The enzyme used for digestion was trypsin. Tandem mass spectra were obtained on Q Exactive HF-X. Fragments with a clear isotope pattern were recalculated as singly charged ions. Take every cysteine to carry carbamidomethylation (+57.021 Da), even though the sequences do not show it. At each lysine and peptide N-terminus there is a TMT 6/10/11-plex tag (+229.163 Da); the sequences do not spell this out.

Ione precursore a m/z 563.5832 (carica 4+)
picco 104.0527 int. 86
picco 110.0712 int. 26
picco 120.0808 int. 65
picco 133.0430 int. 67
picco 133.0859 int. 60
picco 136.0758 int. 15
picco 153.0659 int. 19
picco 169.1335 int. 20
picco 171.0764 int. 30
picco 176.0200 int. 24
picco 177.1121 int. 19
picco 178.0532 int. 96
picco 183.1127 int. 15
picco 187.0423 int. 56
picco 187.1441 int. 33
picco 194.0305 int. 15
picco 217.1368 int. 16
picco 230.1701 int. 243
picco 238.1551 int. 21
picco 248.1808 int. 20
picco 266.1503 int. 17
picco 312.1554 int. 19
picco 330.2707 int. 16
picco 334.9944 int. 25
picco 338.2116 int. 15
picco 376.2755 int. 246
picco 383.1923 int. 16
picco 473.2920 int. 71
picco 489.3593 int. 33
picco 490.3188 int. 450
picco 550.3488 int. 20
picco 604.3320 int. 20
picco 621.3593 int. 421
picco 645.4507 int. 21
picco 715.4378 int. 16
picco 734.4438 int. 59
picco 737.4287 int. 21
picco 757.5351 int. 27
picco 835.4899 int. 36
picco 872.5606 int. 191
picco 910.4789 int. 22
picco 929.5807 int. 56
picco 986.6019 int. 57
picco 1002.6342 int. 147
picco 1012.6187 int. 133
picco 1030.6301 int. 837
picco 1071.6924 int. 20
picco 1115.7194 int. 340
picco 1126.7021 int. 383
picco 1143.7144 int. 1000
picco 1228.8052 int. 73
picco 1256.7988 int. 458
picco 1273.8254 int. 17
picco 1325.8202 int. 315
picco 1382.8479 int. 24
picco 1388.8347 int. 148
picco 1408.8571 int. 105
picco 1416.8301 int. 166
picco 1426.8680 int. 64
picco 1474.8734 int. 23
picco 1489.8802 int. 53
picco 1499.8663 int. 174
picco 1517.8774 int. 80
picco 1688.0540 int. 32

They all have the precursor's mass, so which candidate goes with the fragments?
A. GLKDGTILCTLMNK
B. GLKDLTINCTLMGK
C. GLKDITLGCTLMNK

It's A: GLKDGTILCTLMNK.

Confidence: very high
Peak labels: 104.0527 [M immonium]; 133.0430 [C(cam) immonium]; 230.1701 [intact tag]; 376.2755 [y1]; 473.2920 [y2-NH3]; 490.3188 [y2]; 604.3320 [y3-NH3]; 621.3593 [y3]; 734.4438 [y4]; 757.5351 [b3]; 835.4899 [y5]; 872.5606 [b4]; 929.5807 [b5]; 1002.6342 [a6]; 1012.6187 [b6-H2O]; 1030.6301 [b6]; 1115.7194 [a7]; 1143.7144 [b7]; 1228.8052 [a8]; 1256.7988 [b8]; 1388.8347 [a9]; 1416.8301 [b9]; 1489.8802 [a10]; 1499.8663 [b10-H2O]; 1517.8774 [b10]